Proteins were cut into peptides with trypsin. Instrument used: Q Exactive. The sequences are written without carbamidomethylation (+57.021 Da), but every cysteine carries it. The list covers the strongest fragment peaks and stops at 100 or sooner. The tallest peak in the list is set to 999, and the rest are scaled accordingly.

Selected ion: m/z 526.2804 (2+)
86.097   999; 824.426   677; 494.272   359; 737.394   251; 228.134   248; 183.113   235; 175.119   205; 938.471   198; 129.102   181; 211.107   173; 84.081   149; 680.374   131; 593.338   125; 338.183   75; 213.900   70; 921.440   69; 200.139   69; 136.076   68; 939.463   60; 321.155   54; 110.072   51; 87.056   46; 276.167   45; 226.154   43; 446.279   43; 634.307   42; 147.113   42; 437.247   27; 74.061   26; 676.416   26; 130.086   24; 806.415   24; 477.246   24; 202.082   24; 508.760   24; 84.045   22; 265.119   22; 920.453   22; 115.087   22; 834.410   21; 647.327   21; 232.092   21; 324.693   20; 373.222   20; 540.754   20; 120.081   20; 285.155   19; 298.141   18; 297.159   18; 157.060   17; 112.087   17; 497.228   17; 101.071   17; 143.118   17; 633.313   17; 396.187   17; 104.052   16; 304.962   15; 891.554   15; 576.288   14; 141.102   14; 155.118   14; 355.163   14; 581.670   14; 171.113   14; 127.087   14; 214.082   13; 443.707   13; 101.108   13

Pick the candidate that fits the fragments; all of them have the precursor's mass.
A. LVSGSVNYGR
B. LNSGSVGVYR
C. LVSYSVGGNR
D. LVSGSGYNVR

Option: B; peptide: LNSGSVGVYR. b and y ions matched: 2 for A, 10 for B, 2 for C and 2 for D.

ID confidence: high
What each peak is:
m/z 175.12: y1
m/z 338.18: y2
m/z 437.25: y3
m/z 494.27: y4
m/z 593.34: y5
m/z 680.37: y6
m/z 737.39: y7
m/z 824.43: y8
m/z 938.47: y9
m/z 228.13: b2
m/z 321.16: y2-NH3
m/z 477.25: y4-NH3
m/z 806.42: y8-H2O
m/z 920.45: y9-H2O
m/z 921.44: y9-NH3
m/z 211.11: b2-NH3
m/z 297.16: b3-H2O
m/z 298.14: b3-NH3
m/z 355.16: b4-NH3
m/z 200.14: a2
m/z 202.08: int(NS)
m/z 214.08: int(SGS-H2O)
m/z 232.09: int(SGS)
m/z 86.10: Imm-L/I
m/z 87.06: Imm-N
m/z 112.09: Imm-R-NH3
m/z 136.08: Imm-Y